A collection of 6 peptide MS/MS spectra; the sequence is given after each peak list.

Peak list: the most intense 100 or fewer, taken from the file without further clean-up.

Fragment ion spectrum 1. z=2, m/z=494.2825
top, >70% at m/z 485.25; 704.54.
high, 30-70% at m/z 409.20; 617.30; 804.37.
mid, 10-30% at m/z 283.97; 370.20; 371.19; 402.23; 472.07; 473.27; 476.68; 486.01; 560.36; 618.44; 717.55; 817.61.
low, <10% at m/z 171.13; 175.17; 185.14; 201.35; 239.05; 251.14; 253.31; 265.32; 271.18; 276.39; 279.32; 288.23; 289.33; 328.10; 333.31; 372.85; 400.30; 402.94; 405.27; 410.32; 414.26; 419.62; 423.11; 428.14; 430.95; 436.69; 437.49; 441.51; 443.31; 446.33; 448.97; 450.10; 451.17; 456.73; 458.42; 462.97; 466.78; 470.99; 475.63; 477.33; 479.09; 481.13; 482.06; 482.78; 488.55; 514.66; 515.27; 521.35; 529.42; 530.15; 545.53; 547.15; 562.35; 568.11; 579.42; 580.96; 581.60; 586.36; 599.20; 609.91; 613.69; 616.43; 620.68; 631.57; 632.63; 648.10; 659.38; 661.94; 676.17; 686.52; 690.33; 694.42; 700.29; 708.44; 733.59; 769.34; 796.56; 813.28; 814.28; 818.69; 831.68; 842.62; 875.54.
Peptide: GIISGSANIR, confident
Assignments: y1 (175.17), y2 (288.23), y3 (402.23), y4 (473.27), y5 (560.36), y6 (617.30), y7 (704.54), y8 (817.61), y8 2+ (409.20), b2 (171.13), b4 (371.19), b5 (428.14), b6 (515.27), b7 (586.36), b8 (700.29), y2-NH3 (271.18), y8-H2O 2+ or a5 (400.30), parent-H2O 2+ (485.25), y6 M+1 (618.44), y8 M+1 (818.69)

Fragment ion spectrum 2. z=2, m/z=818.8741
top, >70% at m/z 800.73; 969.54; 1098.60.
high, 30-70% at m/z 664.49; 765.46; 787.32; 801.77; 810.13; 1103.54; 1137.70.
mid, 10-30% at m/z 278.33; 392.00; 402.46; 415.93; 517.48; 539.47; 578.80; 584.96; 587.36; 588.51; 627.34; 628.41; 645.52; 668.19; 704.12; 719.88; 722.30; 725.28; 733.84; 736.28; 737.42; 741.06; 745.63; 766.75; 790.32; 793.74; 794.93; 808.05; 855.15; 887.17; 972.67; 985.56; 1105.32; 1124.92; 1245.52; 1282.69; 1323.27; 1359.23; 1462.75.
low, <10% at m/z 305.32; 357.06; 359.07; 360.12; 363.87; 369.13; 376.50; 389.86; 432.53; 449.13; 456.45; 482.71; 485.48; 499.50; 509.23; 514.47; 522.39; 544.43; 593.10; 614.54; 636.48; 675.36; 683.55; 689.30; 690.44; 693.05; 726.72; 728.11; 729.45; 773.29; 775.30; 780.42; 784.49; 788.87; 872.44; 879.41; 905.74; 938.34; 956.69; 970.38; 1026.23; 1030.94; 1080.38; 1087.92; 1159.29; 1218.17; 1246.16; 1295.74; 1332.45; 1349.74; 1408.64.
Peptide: YNNFEGFTFDNIR, confident
Assignments: y3 (402.46), y4 (517.48), y5 (664.49), y6 (765.46), y8 (969.54), y8 2+ (485.48), y9 (1098.60), b2 (278.33), b4 (539.47), b6 (725.28), b7 (872.44), b11 (1349.74), b12 (1462.75), y4-H2O (499.50), y10-H2O 2+ (614.54), b4-NH3 (522.39), b9-NH3 (1103.54), parent-H2O 2+ (810.13), y8 M+1 (970.38)

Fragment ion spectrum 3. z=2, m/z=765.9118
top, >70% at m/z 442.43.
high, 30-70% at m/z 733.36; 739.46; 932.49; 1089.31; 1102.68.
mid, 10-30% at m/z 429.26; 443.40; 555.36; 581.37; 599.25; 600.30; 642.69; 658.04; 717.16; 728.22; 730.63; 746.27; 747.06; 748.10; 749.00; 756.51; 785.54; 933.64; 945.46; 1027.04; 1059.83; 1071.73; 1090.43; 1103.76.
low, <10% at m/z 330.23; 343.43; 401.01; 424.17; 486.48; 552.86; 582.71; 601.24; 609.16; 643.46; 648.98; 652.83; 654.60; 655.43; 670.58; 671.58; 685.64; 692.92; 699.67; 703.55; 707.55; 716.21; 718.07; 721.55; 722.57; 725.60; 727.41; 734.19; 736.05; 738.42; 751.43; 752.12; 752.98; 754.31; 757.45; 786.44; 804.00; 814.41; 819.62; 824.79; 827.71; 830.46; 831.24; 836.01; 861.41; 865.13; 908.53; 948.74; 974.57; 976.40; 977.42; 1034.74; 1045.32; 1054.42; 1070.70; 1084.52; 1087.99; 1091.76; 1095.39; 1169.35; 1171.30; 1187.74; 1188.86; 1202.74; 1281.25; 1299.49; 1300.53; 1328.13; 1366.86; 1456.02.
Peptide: TDLVGLFDDLPIGR, confident
Assignments: y4 (442.43), y5 (555.36), y6 (670.58), y7 (785.54), y8 (932.49), y10 (1102.68), y12 2+ (658.04), b3 (330.23), b4 (429.26), b6 (599.25), b7 (746.27), b8 (861.41), b9 (976.40), b10 (1089.31), y4-H2O (424.17), y10-H2O (1084.52), b6-H2O (581.37), y4 M+1 (443.40), y6 M+1 (671.58), y7 M+1 (786.44), y8 M+1 (933.64), b10 M+1 (1090.43), y10 M+1 (1103.76)

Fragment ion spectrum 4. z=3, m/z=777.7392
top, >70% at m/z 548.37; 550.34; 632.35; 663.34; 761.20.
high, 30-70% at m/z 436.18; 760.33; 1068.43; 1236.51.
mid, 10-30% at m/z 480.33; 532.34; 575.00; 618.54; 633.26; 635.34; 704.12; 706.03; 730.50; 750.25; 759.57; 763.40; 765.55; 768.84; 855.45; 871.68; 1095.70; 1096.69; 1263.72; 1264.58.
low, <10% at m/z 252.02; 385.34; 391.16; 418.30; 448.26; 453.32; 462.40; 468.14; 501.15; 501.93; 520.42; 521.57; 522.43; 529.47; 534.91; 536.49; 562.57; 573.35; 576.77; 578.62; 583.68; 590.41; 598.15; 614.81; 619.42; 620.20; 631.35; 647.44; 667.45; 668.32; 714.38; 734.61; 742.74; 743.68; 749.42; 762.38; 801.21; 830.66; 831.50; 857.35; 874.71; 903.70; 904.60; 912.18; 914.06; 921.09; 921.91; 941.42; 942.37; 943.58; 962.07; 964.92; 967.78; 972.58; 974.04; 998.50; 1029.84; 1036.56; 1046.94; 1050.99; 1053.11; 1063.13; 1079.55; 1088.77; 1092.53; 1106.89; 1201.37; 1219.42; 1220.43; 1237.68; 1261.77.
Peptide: VFTGNAPAYFPAPPAVLLDGEGK, probable
Assignments: y10 (998.50), y11 (1095.70), y11 2+ (548.37), y13 (1263.72), y13 2+ (632.35), y14 2+ (706.03), y17 2+ (871.68), b6 (590.41), b10 (1068.43), b10 2+ (534.91), b12 (1236.51), b13 2+ (667.45), a8 (730.50), y6 or b12 2+ (618.54), b12 M+1 (1237.68), y13 M+1 (1264.58)

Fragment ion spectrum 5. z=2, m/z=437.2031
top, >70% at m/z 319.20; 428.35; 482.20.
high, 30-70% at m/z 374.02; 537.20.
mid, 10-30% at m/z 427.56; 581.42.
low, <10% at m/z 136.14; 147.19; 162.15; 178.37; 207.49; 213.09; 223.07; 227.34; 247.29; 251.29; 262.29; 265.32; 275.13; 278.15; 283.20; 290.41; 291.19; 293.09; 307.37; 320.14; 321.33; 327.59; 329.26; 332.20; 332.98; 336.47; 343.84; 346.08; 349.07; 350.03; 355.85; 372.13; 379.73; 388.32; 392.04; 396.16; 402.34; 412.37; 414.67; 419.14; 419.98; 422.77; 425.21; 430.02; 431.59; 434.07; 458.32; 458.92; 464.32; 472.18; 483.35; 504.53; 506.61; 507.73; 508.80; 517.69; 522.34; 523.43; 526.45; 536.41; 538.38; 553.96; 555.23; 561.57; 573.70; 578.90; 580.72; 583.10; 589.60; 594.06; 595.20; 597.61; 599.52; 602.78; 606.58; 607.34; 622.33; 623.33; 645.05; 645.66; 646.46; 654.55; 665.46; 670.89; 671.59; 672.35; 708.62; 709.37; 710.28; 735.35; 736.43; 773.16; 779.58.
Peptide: EYVYGDK, confident
Assignments: y2 (262.29), y3 (319.20), y4 (482.20), y5 (581.42), y5 2+ (291.19), b2-H2O (275.13), b3-H2O (374.02), b4-H2O (537.20), parent-H2O 2+ (428.35), imm(Y) (136.14), y4 M+1 (483.35), b4-H2O M+1 (538.38)

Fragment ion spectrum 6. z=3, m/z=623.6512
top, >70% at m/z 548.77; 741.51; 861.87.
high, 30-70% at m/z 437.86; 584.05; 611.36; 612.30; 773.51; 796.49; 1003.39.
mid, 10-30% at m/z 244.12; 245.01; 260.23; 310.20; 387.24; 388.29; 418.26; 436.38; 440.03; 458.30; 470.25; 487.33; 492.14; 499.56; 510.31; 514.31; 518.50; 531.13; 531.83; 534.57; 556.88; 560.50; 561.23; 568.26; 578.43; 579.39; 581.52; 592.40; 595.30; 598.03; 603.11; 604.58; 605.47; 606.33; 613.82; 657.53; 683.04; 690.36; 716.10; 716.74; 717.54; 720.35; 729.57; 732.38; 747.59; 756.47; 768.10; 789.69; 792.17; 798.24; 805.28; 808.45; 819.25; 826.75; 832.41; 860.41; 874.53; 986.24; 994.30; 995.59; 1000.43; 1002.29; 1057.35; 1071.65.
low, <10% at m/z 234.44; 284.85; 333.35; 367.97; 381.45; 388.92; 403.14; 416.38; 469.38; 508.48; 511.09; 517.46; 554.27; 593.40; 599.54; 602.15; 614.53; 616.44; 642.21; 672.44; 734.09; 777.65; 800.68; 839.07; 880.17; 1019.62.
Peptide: TPGGTYLAAYTGDNVQLK, probable
Assignments: y2 (260.23), y3 (388.29), y4 (487.33), y7 (773.51), y8 (874.53), y8 2+ (437.86), b7 (690.36), b9 (832.41), b10 (995.59), b11 2+ (548.77), b15 2+ (741.51), b17 2+ (861.87), y4-H2O (469.38), y7-NH3 (756.47), b16-H2O 2+ (796.49)

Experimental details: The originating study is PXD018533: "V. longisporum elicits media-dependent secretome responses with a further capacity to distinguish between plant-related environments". The sample is from Verticillium longisporum. Experimental condition: strain: Vl43; material: culture supernatant (exoproteome); medium: simulated xylem medium; time: 4 days in test medium after 4 days pre-culture. Proteolytic enzyme: trypsin. These are CID spectra acquired on LTQ Orbitrap Velos. The fragment scans are low resolution (about ±0.5 m/z).